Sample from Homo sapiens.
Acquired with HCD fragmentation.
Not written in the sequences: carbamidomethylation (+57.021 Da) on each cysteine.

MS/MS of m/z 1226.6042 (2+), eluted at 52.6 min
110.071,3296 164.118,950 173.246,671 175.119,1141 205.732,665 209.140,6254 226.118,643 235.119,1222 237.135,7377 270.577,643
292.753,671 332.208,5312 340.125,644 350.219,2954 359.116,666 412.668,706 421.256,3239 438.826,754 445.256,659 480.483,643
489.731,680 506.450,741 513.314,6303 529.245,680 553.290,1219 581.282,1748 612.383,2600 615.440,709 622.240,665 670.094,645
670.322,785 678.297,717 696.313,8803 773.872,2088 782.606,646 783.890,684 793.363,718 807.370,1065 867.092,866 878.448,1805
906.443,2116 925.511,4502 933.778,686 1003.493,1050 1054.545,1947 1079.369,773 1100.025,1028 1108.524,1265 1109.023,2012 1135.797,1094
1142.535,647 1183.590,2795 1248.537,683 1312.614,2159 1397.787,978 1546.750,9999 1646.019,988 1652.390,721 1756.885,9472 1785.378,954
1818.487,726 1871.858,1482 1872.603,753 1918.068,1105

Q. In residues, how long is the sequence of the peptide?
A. It contains 21 residues.

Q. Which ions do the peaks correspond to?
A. y(13)+ at 1546.750, y(15)+ at 1756.885, b(6)+ at 696.313, b(2)+ at 237.135, y(4)+ at 513.314, a(2)+ at 209.140, b(3)-H2O+ at 332.208, y(8)+ at 925.511, Imm-H at 110.071, b(4)+ at 421.256, b(3)+ at 350.219, y(10)+ at 1183.590, y(5)+ at 612.383, b(8)+ at 906.443, y(13)++ at 773.872, y(19)++ iso1 at 1109.023, y(9)+ at 1054.545, a(8)+ at 878.448, b(5)+ at 581.282, y(19)++ at 1108.524, int. PH at 235.119, a(5)+ at 553.290, y(1)+ at 175.119, b(9)+ at 1003.493, y(19)-NH3++ at 1100.025, b(7)+ at 793.363, b(6)-H2O+ at 678.297, int. PLPH at 445.256, int. PQ at 226.118

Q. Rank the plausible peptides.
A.
#1 HVLACDPLPHEEEPSEVPQLR, secure, 99%